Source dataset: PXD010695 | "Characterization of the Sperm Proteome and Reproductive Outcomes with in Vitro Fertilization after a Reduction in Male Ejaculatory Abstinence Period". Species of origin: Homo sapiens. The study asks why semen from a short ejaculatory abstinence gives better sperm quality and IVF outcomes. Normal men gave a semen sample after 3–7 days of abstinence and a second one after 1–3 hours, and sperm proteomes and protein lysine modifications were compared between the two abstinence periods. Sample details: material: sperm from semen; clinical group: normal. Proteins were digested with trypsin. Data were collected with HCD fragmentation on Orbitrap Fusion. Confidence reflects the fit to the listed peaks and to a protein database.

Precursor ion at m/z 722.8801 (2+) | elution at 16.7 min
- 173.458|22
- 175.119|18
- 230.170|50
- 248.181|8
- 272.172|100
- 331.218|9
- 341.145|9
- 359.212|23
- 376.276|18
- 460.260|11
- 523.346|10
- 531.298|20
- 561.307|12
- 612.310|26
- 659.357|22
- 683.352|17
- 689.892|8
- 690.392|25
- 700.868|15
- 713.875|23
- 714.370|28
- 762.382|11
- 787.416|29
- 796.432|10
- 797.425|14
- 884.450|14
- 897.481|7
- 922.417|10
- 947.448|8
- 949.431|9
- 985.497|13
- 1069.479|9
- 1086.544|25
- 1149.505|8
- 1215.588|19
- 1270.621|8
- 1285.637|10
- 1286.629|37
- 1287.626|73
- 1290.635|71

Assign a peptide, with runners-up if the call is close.
[TMT6plex]-ETTSNC[Carbamidomethyl]FK[TMT6plex]
P(correct): 0.99
Competing matches: nothing close

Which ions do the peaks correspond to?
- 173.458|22 ?
- 175.119|18 ?
- 230.170|50 tag ion
- 248.181|8 ?
- 272.172|100 ?
- 331.218|9 a1
- 341.145|9 ?
- 359.212|23 b1
- 376.276|18 y1
- 460.260|11 b2
- 523.346|10 y2
- 531.298|20 ?
- 561.307|12 b3
- 612.310|26 ?
- 659.357|22 ?
- 683.352|17 ?
- 689.892|8 ?
- 690.392|25 ?
- 700.868|15 ?
- 713.875|23 precursor-H2O++
- 714.370|28 precursor-NH3++
- 762.382|11 b5
- 787.416|29 ?
- 796.432|10 ?
- 797.425|14 y4
- 884.450|14 y5
- 897.481|7 ?
- 922.417|10 b6
- 947.448|8 ?
- 949.431|9 ?
- 985.497|13 y6
- 1069.479|9 b7
- 1086.544|25 y7
- 1149.505|8 ?
- 1215.588|19 ?
- 1270.621|8 ?
- 1285.637|10 ?
- 1286.629|37 ?
- 1287.626|73 ?
- 1290.635|71 ?

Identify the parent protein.
Dynein axonemal heavy chain 3 (DNAH3, Q8TD57), residues 2330 to 2337.

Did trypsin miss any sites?
No missed cleavages.

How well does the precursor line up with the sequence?
The calculated m/z is 722.8790, so the error is +1.6 ppm.

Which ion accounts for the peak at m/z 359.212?
m/z: 359.212 | Ion: b1 | Description: the first residue (E), charge 1+